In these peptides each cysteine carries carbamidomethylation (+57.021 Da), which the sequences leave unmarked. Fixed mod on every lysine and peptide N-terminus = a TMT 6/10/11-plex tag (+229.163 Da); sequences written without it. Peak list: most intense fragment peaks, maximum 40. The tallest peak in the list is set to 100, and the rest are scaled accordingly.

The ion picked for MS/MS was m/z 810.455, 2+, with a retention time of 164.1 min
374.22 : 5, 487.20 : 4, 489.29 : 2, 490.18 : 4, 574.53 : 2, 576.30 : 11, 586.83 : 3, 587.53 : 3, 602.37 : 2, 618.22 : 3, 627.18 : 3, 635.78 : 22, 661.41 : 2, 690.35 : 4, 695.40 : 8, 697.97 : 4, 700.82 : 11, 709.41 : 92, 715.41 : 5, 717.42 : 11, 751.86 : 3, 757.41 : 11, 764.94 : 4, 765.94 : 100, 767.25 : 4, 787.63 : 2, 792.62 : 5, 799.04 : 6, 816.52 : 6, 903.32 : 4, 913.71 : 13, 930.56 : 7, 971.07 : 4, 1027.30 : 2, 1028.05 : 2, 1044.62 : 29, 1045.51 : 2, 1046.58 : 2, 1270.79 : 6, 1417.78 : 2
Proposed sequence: LFQVVNNPEFLA
How sure: 99%
Other possibilities: n/a
Elemental formula: C74[13C]4H119N16[15N]O20
Monoisotopic mass: 1618.8922 Da
Share of listed intensity explained: 21%
Cleavages seen: 7 of 11
Termini: one end was not made by the enzyme
Order not shown by the fragments: L1-F2, Q3-V4, P8-E9, L11-A12
Assignments: y5 (576.30); y6 (690.35); y8 (903.32); b2 (490.18); b4 (717.42); b5 (816.52); b6 (930.56); b7 (1044.62); b9 (1270.79); b10 (1417.78); b7 isotope (1045.51)

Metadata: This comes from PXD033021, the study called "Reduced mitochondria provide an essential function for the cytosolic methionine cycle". Source species: Paratrimastix pyriformis. Sample conditions: material: cells; tmt channels: differential centrifugation subcellular fractions (LOPIT). Proteins were proteolysed with trypsin. Which instrument and fragmentation? Orbitrap Fusion and CID. Fragments were measured at unit resolution, so match them within 0.5 m/z.